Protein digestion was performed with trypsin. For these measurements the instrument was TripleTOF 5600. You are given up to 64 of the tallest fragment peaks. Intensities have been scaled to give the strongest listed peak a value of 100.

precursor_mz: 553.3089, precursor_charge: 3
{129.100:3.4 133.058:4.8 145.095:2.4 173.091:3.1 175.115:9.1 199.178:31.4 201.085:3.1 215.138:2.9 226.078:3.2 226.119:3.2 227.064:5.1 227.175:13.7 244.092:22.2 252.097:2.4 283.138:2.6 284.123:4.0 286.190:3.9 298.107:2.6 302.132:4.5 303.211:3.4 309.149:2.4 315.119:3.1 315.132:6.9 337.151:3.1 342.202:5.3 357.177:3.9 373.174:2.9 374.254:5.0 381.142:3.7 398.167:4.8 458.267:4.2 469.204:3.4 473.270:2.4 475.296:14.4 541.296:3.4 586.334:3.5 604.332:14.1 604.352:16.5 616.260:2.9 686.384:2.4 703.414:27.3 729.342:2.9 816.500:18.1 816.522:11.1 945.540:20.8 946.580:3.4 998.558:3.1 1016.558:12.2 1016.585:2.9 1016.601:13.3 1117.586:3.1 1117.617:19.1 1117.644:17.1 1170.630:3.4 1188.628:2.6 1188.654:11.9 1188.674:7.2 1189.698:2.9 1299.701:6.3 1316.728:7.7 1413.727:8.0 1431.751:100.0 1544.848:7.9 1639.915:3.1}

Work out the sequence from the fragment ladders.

The neutral mass of the precursor (m/z 553.3089, 3+) is 1656.905 Da.

Stepping through the y ions from the C-terminus, beginning from water plus a proton (19.018):
y2 303.211: +284.193 = tentatively K + R, order unknown
y3 374.254: +71.043 = A
y4 475.296: +101.042 = T
y5 604.332: +129.036 = E
y6 703.414: +99.082 = V
y7 816.500: +113.086 = L/I
y8 945.540: +129.040 = E
y9 1016.585: +71.045 = A
y10 1117.617: +101.032 = T
y11 1188.654: +71.037 = A
y12 1316.728: +128.074 = Q
y13 1431.751: +115.023 = D
y14 1544.848: +113.097 = L/I
MH+ minus the last y ion: 113.06 = L/I

b ions, from the N-terminus, starting at a proton (1.007):
b2 227.175: +226.168 = a gap consistent with L/I + L/I
b3 342.202: +115.027 = D
b5 541.296: +199.094 = tentatively A + Q, order unknown

So far the sequence reads LLDQATAELVETA[284.193 Da], with masses in place of the unread parts. L is written for L/I.

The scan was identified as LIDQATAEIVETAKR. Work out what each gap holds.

KR accounts for the 284.193 gap (calc. 284.196).
Calculated mass 1656.905 Da; observed 1656.905 Da.

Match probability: 99%
Interpreted peaks: 1431.751 is y13 | 199.178 is a2 | 703.414 is y6 | 244.092 is internal-DQ | 945.540 is y8 | 1117.617 is y10 | 816.500 is y7 | 475.296 is y4 | 604.332 is y5 | 227.175 is b2 | 1188.654 is y11 | 1413.727 is y13-H2O | 1544.848 is y14 | 1316.728 is y12 | 315.132 is internal-DQA | 1299.701 is y12-NH3 | 342.202 is b3 | 374.254 is y3 | 302.132 is internal-TAE | 458.267 is y4-NH3 | 284.123 is internal-TAE-H2O | 286.190 is y2-NH3 | 357.177 is internal-IDQ | 586.334 is y5-H2O | 541.296 is b5 | 303.211 is y2 | 1170.630 is y11-H2O | 173.091 is internal-AT | 201.085 is internal-AE | 998.558 is y9-H2O | 373.174 is internal-ATAE | 1016.585 is y9 | 686.384 is y6-NH3 | 145.095 is internal-AT-CO | 473.270 is y8 2+